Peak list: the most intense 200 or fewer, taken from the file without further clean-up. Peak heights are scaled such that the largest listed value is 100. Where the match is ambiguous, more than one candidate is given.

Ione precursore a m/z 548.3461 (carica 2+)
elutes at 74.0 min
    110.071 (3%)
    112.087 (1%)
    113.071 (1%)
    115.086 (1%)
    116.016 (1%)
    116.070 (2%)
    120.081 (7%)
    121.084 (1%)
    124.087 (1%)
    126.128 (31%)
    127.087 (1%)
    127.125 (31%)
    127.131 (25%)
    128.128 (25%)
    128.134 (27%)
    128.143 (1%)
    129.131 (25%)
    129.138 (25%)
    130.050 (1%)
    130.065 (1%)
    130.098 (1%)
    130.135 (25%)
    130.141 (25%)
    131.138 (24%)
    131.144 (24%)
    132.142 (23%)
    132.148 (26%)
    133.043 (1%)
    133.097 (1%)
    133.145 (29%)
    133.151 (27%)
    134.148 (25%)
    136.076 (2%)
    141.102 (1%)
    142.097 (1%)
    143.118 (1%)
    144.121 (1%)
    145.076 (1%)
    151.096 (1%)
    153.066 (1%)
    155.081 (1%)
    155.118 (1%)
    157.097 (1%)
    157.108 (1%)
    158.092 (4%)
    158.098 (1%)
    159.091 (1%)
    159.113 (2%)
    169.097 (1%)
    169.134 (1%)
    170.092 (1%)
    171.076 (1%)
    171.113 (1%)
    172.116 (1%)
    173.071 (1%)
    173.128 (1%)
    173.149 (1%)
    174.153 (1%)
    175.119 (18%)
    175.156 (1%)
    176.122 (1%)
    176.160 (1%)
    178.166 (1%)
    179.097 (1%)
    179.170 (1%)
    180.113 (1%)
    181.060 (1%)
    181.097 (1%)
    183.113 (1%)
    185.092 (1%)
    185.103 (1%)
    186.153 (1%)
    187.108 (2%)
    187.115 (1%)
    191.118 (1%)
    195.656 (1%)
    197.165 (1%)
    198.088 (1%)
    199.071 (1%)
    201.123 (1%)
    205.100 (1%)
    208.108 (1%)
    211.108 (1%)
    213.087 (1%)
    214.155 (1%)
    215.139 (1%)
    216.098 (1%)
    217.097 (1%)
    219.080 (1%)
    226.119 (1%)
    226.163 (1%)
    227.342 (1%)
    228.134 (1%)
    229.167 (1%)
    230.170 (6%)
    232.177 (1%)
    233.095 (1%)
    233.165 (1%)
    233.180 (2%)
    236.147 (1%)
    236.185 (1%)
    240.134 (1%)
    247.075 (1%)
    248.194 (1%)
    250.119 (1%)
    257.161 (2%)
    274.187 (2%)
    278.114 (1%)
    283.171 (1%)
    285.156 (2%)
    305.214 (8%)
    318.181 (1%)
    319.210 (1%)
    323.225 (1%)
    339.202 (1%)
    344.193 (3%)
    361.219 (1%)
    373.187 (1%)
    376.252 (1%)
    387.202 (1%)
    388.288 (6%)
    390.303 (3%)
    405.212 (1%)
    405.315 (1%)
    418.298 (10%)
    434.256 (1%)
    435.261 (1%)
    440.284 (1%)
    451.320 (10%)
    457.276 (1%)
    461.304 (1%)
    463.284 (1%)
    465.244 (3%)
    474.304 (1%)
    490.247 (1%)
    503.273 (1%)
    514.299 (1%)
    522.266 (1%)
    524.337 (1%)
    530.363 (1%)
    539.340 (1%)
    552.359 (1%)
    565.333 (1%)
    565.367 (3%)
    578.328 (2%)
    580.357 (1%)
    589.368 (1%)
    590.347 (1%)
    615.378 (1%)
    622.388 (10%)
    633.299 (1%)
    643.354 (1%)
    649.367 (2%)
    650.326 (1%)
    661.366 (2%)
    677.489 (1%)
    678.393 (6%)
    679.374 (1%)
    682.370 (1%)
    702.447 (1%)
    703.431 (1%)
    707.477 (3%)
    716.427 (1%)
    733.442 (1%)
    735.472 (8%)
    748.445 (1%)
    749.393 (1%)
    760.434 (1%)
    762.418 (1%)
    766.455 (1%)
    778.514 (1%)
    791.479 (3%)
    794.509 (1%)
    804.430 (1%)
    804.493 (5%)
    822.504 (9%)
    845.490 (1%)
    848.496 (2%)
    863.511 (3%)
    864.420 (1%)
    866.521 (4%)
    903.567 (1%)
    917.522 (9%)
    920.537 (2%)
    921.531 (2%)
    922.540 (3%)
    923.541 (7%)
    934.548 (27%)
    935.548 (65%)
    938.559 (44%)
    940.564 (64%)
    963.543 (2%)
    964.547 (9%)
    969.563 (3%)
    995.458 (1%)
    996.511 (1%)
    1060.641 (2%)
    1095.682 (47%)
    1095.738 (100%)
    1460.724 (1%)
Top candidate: [+304.2071]-LFGLSVR, high
Mods: a TMTpro tag on the N-terminus
Calculated mass: 1094.6773 Da
Precursor error: +0.3 ppm
Explained intensity: 56%
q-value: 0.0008
Protein's organism: Rattus norvegicus
Interpreted peaks: Imm-R-NH3 = 112.087, Imm-F = 120.081, Imm-F isotope = 121.084, tag reporter = 126.128, tag reporter = 127.125, tag reporter = 127.131, tag reporter = 128.128, tag reporter = 128.134, tag reporter = 128.143, tag reporter = 129.131, tag reporter = 129.138, tag reporter = 130.135, tag reporter = 130.141, tag reporter = 131.138, tag reporter = 131.144, tag reporter = 132.142, tag reporter = 132.148, tag reporter = 133.145, tag reporter = 133.151, tag reporter = 134.148, y(1)-H2O = 157.108, y(1)-NH3 = 158.092, y(1) = 175.119, y(1) isotope = 176.122, y(2)-NH3 = 257.161, y(2) = 274.187, whole tag = 305.214, y(3)-NH3 = 344.193, y(3) = 361.219, a(1) = 390.303, b(1) = 418.298, y(4)-NH3 = 457.276, y(4) = 474.304, y(5)-NH3 = 514.299, precursor-H2O 2+ = 539.340, b(2) = 565.367, b(3) = 622.388, y(6)-NH3 = 661.366, y(6) = 678.393, a(4) = 707.477, b(4) = 735.472, a(5) = 794.509, b(5)-H2O = 804.493, b(5) = 822.504, b(6)-H2O = 903.567, precursor = 1095.682
Probably mixed in: [+304.2071]-C[+57.0215]LAMDVQAFER (3+), giving y(4) = 522.266, b(2) = 578.328, b(3) = 649.367, y(5) = 650.326, y(6) = 749.393, y(7) = 864.420, y(8) = 995.458

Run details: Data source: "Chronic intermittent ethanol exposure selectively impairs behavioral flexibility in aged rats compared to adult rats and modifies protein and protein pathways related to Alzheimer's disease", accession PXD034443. The biological source of the sample is Rattus norvegicus. The sample: material: hippocampus; time: young adult (8 weeks old at start); tmt mix: ethanol gavage and water gavage rats; fraction: 24. The digest was prepared with trypsin. Which instrument? Q Exactive HF.